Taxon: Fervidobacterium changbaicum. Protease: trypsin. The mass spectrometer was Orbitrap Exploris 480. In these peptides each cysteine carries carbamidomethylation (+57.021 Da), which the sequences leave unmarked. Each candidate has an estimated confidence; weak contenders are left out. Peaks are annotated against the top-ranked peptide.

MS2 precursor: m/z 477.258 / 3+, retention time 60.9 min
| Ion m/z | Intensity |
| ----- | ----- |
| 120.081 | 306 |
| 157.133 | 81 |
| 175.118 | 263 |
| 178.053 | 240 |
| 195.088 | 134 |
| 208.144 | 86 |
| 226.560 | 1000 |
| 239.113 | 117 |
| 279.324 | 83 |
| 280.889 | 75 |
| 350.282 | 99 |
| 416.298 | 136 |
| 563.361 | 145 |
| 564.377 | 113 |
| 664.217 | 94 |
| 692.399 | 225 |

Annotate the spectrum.
y1 175.118; y3 416.298; y4 563.361; y5 692.399; b2 239.113; immonium F 120.081

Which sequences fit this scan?
THWEALEFLKR
Estimated probability: 0.99

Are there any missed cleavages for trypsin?
Missed sites: 1, after K10.